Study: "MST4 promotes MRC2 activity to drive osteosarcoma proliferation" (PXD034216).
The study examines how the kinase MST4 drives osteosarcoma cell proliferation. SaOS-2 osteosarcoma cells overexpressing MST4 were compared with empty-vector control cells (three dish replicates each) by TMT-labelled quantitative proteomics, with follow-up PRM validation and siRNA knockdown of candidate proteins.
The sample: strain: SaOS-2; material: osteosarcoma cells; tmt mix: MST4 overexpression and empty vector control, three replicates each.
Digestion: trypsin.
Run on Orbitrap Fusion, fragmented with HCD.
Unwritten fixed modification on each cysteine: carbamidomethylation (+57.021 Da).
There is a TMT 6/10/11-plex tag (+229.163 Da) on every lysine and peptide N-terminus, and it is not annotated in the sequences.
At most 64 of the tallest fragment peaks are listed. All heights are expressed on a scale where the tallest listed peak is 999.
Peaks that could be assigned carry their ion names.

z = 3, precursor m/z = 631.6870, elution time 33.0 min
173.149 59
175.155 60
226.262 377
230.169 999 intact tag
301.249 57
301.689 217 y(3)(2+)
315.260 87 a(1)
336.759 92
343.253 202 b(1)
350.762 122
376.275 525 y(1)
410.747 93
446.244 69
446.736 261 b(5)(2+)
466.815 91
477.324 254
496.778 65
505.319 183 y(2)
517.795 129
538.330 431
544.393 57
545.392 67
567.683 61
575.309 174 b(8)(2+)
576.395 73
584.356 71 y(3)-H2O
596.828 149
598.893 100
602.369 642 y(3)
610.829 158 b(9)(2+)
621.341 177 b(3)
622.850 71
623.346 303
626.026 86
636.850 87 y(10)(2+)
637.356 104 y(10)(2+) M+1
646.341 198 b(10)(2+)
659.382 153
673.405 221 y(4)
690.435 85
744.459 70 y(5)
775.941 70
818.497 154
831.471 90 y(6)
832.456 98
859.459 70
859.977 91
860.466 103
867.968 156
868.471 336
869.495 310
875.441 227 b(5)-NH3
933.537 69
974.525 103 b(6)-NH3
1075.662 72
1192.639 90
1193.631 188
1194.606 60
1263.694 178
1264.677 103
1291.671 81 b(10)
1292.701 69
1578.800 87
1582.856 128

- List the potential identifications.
  LYDRDVASAAPEK (very strong)